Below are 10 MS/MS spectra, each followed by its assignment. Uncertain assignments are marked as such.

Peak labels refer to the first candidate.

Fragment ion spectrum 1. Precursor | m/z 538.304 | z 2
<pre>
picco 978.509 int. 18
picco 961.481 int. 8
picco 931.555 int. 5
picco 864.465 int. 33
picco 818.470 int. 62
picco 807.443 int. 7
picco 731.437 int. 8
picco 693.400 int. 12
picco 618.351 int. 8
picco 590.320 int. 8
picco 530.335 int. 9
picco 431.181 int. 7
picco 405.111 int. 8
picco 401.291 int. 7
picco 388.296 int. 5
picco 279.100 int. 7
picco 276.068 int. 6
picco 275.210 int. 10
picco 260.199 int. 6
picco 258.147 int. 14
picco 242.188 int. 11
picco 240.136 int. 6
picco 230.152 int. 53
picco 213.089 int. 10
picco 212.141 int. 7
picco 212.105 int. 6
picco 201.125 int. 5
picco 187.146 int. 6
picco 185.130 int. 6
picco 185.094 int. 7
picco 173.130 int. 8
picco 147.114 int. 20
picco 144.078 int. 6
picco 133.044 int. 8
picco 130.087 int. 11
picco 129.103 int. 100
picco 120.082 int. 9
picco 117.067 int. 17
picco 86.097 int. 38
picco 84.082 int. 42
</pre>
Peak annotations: -
Peptide: no confident match

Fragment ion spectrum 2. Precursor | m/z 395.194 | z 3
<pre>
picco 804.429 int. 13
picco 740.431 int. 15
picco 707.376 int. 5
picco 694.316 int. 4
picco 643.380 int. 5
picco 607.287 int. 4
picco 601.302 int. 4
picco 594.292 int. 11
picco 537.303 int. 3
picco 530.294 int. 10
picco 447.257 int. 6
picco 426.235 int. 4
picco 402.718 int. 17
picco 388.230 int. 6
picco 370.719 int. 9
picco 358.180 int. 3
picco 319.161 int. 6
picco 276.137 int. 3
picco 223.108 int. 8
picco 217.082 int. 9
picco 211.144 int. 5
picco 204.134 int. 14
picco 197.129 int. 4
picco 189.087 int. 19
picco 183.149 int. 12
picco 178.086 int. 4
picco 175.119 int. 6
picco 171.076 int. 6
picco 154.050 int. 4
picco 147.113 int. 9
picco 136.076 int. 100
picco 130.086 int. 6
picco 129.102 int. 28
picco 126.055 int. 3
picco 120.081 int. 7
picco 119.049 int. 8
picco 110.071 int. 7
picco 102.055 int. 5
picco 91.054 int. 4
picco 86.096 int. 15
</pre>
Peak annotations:
L/I immonium	86.096
E immonium	102.055
y1-18	129.102
y1-17	130.086
Y immonium	136.076
y1	147.113
PI-28 internal	183.149
SE-28 internal	189.087
y2	204.134
PI internal	211.144
SE internal	217.082
a2	223.108
M[+15.9949]K internal	276.137
y3	319.161
PIM[+15.9949] internal	358.180
y7-64^2	370.719
y7^2	402.718
y4	447.257
y5-64	530.294
y5	594.292
PIM[+15.9949]KD internal	601.302
y6-64	643.380
y6	707.376
y7-64	740.431
y7	804.429
Peptide: YSEPIM[+15.9949]KDGK
P(correct): 99%
Theoretical neutral mass: 1182.5591 Da

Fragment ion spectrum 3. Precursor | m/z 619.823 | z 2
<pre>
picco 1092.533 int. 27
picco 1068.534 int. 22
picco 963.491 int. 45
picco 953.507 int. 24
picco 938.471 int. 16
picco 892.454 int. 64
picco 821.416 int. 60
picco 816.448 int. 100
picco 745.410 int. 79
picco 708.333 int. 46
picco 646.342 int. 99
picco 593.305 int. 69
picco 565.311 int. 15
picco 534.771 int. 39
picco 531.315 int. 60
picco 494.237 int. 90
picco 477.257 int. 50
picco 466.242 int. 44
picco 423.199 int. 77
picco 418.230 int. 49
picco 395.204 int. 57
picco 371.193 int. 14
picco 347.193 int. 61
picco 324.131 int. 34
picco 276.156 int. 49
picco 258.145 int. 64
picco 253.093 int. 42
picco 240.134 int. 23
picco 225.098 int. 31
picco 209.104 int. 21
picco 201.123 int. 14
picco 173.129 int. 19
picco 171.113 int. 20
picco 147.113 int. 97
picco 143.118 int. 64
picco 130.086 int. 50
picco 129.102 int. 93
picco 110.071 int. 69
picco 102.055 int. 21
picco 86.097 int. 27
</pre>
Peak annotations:
L/I immonium	86.097
E immonium	102.055
H immonium	110.071
y1-18	129.102
y1-17	130.086
a2	143.118
y1	147.113
b2	171.113
HA internal	209.104
DH-28 internal	225.098
DH internal	253.093
a3	258.145
y2	276.156
DHA internal	324.131
y3	347.193
N[+0.9840]LAA internal	371.193
a4	395.204
y4	418.230
b4	423.199
a5	466.242
y9^2	477.257
b5	494.237
y5	531.315
y10^2	534.771
a6	565.311
b6	593.305
y6	646.342
b7	708.333
y7	745.410
y8	816.448
b8	821.416
b9	892.454
y9	953.507
b10	963.491
y10	1068.534
b11	1092.533
Peptide: GIDHAVN[+0.9840]LAAEK
P(correct): 99%
Theoretical neutral mass: 1237.6303 Da

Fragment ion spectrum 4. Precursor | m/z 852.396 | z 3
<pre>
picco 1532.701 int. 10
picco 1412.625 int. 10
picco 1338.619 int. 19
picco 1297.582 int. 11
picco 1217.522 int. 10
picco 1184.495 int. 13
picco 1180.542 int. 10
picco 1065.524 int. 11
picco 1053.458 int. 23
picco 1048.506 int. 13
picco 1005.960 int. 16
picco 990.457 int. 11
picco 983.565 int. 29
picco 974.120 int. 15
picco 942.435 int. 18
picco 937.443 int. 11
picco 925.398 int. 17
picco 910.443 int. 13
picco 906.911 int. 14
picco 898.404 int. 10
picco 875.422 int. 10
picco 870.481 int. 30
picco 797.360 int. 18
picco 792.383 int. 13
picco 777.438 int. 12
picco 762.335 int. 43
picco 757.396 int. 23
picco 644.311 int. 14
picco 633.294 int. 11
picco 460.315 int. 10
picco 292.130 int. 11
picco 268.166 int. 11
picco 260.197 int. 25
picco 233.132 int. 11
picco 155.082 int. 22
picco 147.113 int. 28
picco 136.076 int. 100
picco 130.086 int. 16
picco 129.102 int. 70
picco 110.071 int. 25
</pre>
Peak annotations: -
Peptide: none found

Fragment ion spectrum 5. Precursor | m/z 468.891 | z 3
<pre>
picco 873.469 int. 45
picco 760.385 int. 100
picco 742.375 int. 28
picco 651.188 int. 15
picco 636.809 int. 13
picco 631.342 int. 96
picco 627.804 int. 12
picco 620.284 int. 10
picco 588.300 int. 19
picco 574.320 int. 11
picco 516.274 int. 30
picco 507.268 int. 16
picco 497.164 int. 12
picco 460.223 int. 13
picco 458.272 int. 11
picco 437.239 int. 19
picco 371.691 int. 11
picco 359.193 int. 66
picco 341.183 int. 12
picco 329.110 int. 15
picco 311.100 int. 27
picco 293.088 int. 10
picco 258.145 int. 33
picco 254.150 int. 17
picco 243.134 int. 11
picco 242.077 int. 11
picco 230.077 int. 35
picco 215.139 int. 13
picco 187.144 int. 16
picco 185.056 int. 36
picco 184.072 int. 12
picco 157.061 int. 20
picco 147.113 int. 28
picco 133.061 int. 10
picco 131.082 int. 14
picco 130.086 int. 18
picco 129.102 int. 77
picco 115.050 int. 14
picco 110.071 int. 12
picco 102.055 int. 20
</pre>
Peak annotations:
E immonium	102.055
y1-18	129.102
y1-17	130.086
y1	147.113
TL-28 internal	187.144
TL internal	215.139
b2	230.077
LE internal	243.134
y3-18	341.183
y3	359.193
y7-18^2	371.691
y8^2	437.239
y10-18^2	507.268
y10^2	516.274
y5	574.320
y12^2	588.300
y6	631.342
y13-18^2	636.809
y7-18	742.375
y7	760.385
y8	873.469
Peptide: NN[+0.9840]GSGTLEGSKPDK
P(correct): 90%
Could also be: N[+0.9840]NGSGTLEGSKPDK (confidence 10%)
Theoretical neutral mass: 1403.6529 Da

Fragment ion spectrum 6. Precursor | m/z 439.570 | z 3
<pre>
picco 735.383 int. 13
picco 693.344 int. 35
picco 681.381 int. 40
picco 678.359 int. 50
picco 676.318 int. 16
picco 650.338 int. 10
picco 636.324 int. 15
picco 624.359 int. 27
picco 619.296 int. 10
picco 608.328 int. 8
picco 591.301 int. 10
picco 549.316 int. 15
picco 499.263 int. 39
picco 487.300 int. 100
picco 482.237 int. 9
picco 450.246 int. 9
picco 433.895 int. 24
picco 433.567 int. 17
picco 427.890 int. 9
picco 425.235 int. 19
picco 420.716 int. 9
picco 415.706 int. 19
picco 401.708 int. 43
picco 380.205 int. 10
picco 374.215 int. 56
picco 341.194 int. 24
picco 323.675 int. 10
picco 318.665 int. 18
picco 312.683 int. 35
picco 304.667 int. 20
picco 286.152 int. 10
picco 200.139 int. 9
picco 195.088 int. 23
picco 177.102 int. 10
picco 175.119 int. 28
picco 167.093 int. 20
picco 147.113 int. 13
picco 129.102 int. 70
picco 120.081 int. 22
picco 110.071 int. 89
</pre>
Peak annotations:
H immonium	110.071
GH-28 internal	167.093
y1	175.119
GH internal	195.088
y2-17	286.152
y5^2	312.683
y6^2	341.194
y3	374.215
parent-17^3	433.567
parent-17^3 iso1	433.895
HLAQ internal	450.246
y4	487.300
y5	624.359
y6	681.381
Peptide: [+42.0106]-REIGHGHLAQR via the M+1 peak
P(correct): 90%
Theoretical neutral mass: 1314.6905 Da

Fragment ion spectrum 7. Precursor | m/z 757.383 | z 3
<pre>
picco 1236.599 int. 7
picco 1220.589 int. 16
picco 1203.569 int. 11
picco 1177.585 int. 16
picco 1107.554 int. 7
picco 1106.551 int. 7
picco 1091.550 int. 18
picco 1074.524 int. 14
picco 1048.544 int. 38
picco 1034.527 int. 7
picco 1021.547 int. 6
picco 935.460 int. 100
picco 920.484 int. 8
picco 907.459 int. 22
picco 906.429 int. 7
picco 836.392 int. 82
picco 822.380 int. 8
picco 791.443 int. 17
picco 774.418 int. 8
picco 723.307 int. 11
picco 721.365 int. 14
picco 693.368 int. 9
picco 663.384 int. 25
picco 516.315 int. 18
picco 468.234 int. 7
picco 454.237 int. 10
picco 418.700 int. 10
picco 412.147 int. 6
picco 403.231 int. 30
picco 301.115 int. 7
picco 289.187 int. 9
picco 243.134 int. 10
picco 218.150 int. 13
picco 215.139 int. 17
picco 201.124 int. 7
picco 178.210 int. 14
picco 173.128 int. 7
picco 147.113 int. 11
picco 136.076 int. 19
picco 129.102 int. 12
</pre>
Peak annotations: -
Peptide: no reliable match

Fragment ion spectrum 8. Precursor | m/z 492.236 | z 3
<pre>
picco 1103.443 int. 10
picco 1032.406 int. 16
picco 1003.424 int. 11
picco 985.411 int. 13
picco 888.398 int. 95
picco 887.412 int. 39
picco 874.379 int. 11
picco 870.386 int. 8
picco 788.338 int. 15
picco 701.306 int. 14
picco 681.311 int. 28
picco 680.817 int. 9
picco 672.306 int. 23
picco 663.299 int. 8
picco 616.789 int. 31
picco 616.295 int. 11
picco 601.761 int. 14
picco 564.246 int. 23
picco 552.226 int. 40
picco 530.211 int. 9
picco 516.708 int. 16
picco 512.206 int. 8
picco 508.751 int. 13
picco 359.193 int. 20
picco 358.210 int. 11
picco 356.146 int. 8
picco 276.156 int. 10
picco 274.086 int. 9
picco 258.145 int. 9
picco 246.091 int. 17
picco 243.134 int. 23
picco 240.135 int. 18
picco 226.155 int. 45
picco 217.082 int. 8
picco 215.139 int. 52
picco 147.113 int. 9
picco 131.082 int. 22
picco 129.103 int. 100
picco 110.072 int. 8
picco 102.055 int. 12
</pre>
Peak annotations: -
Peptide: no reliable match

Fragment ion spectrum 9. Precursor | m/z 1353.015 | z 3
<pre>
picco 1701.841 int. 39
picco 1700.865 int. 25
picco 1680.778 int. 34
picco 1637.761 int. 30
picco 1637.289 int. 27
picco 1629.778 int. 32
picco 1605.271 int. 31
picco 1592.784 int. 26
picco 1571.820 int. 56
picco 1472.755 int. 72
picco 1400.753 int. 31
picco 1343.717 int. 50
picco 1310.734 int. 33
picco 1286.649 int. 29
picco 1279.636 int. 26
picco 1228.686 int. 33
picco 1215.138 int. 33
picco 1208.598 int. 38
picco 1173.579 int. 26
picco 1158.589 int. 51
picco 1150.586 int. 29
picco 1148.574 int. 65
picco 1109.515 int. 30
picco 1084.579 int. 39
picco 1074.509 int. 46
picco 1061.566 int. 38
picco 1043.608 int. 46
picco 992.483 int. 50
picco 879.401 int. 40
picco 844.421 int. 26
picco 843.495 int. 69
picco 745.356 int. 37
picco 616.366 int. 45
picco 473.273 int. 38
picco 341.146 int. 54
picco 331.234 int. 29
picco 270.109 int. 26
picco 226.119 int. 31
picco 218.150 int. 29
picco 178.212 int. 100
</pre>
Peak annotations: -
Peptide: no reliable match

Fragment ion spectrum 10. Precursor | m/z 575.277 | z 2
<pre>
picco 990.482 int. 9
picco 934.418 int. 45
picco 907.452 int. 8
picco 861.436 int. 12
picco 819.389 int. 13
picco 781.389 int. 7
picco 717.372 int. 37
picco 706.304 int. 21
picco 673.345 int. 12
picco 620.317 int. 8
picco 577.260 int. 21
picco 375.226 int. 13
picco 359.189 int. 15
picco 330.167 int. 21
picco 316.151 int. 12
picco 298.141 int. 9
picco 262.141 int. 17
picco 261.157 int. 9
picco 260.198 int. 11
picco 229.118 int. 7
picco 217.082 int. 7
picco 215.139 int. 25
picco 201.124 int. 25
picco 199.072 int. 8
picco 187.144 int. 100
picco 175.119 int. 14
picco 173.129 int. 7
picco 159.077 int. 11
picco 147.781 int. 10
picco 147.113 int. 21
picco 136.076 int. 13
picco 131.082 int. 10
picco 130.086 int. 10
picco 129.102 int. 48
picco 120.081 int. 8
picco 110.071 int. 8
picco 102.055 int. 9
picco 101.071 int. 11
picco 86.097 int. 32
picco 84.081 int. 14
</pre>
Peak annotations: -
Peptide: unknown

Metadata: The biological material was derived from Borreliella burgdorferi. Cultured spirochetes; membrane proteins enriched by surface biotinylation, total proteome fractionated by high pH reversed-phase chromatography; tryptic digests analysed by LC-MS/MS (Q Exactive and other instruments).